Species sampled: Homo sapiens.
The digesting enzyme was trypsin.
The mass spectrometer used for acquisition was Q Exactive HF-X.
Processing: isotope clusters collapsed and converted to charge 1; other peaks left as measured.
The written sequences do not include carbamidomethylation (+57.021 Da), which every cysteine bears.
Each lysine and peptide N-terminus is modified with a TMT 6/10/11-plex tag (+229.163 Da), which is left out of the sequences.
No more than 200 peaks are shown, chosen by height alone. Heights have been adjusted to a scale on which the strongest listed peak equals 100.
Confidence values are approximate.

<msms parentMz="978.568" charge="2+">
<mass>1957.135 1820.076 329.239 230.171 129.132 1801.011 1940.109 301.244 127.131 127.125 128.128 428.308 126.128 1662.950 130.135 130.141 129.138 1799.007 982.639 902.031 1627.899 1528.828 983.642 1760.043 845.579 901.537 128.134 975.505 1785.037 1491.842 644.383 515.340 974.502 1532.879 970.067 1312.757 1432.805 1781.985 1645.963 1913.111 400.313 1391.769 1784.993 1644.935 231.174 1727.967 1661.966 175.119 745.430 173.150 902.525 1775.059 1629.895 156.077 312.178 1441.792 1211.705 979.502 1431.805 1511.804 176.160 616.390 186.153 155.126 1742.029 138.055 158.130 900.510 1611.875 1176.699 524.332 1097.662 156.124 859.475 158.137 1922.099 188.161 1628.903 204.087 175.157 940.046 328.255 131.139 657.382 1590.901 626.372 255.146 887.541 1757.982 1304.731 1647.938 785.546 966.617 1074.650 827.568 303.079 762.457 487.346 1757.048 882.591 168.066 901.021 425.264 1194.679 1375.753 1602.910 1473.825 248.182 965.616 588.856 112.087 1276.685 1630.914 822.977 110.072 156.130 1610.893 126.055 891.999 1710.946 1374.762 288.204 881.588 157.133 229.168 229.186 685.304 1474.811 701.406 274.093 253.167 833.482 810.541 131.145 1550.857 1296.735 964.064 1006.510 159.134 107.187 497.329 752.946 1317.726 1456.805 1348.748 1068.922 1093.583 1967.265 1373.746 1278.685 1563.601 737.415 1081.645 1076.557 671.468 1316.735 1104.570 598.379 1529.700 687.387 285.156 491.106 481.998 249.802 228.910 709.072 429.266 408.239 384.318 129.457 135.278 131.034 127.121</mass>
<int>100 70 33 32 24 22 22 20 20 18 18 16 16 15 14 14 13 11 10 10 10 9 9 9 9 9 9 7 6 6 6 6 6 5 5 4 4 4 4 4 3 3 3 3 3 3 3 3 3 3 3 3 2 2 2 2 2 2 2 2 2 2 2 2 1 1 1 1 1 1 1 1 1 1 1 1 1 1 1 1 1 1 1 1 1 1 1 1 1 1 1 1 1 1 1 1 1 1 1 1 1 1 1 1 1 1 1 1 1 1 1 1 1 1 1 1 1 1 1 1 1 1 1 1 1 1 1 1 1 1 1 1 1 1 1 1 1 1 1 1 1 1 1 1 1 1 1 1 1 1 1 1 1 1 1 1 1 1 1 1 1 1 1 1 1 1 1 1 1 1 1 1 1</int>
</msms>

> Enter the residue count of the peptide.
It has 13 residues.

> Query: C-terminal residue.
It is histidine (H).

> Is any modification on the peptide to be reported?
None.

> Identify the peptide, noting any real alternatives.
VVSETNDTKVLRH, very high

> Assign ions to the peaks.
imm(H) (110.07), imm(R-NH3) (112.09), tag reporter (126.13), tag reporter (127.12), tag reporter (127.13), tag reporter (127.13), tag reporter (128.13), tag reporter (128.13), tag reporter (129.13), tag reporter (129.14), tag reporter (130.14), tag reporter (130.14), tag reporter (131.14), tag reporter (131.15), y1 (156.08), tag ion (230.17), tag ion+i (231.17), a1 (301.24), y2 (312.18), b1 (329.24), a2 (400.31), y3-NH3 (408.24), y3 (425.26), b2 (428.31), a3 (487.35), b3-H2O (497.33), b3 (515.34), y4 (524.33), a4 (616.39), b4-H2O (626.37), b4 (644.38), int. TKVL (671.47), b5 (745.43), b11^2 (822.98), b6 (859.48), y5 (881.59), y6-NH3 (965.62), b7 (974.50), y6 (982.64), y6+i (983.64), y7 (1097.66), y8-NH3 (1194.68), y8 (1211.71), y9 (1312.76), b9 (1432.81), y10 (1441.79), y11-NH3 (1511.80), y11 (1528.83), y12 (1627.90), y12+i (1628.90)

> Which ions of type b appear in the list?
b1, b2, b3, b4, b5, b6, b7, b9 and b11.